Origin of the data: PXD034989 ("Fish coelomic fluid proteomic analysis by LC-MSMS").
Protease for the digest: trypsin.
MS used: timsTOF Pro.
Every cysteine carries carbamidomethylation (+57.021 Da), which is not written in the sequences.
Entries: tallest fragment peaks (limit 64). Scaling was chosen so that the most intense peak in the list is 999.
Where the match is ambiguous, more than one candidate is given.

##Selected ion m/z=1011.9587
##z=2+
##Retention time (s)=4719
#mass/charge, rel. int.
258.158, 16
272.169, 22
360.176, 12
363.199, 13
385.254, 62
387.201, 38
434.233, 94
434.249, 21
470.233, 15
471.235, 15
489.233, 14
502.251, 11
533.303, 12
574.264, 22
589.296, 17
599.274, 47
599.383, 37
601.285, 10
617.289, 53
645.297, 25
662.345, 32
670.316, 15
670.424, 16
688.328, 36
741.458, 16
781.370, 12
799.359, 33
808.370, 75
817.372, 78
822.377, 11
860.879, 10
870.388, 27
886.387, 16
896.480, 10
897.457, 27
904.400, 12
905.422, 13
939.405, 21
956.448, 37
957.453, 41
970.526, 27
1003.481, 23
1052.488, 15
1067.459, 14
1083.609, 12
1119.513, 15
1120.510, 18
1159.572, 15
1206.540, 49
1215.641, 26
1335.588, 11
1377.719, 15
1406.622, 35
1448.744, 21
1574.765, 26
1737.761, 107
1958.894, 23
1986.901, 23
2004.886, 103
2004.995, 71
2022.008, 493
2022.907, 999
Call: WVTTEAESYFM[Oxidation]EVATSR
How sure: 99%
Modified residues: oxidation on M11; Molecular formula: C89H131N21O31S; Cleavages seen: 11 of 16; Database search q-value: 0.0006; Protein: Heme-binding protein 1 (LOC113095430, A0A6P6P6U7); Location: 58-74; Precursor neutral mass: 2021.903 Da; Order not shown by the fragments: W1-V2, T4-E5, F10-M11, T15-R17
Fragment matches: {"363.199": "y3", "434.233": "y4", "533.303": "y5", "662.345": "y6", "956.448": "y8", "1119.513": "y9", "1206.540": "y10", "1335.588": "y11", "1406.622": "y12", "1737.761": "y15", "387.201": "b3", "617.289": "b5", "688.328": "b6", "817.372": "b7", "904.400": "b8", "1067.459": "b9", "860.879": "y15-NH3++", "470.233": "b4-H2O", "599.274": "b5-H2O", "670.316": "b6-H2O", "799.359": "b7-H2O", "886.387": "b8-H2O", "258.158": "a2", "589.296": "a5", "2022.907": "precursor", "957.453": "y8 iso1", "1120.510": "y9 iso1"}